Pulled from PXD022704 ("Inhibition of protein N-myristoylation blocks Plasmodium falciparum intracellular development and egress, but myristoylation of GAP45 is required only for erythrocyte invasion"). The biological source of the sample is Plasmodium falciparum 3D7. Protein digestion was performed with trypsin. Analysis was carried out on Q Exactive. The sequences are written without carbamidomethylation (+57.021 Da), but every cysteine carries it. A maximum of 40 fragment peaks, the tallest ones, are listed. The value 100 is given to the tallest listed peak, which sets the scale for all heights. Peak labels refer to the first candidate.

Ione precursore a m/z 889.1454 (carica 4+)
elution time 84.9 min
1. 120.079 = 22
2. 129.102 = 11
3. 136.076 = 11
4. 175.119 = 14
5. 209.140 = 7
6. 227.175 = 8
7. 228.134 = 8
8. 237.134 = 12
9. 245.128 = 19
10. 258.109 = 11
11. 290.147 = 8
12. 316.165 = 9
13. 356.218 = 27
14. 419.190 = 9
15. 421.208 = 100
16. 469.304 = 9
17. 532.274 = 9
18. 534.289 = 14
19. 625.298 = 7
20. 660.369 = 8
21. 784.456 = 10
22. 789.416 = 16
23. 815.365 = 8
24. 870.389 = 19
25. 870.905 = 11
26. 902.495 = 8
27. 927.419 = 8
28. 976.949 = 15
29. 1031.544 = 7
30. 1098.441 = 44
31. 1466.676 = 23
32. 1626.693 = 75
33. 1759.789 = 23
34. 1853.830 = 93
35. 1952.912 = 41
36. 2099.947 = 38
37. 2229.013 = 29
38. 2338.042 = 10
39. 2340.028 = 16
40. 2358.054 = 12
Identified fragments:
y1+ +R: 175.12
y2+ +D: 290.15
y3+ +E: 419.19
y4+ +L: 532.27
y5+ +K: 660.37
y6+ +E: 789.42
y7+ +I: 902.50
y8+ +E: 1031.54
y12+: 1466.68
y13+ +C: 1626.69
y14++ +L: 870.39
y15+ +N: 1853.83
y15++: 927.42
y16+ +V: 1952.91
y16++: 976.95
y17+ +F: 2099.95
y18+ +E: 2229.01
b5+: 625.30
b9+: 1098.44
y19-NH3+: 2340.03
internal-VQ: 228.13
internal-QE: 258.11
imm F: 120.08
imm Y: 136.08
Peptide: FDKAYDENDVQEFVNLCSSTCEIEKLEDR
Confidence: firm
Other contenders: n/a
Modifications: only the fixed ones; Molecular formula: C150H229N39O57S2; Monoisotopic mass: 3552.5661 Da; Mass error: -3.8 ppm; Backbone bonds with an ion: 17 of 28; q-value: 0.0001; Source protein: Armadillo-domain containing rhoptry protein (PF3D7_0414900, C0H4A5); Protein positions: 42-70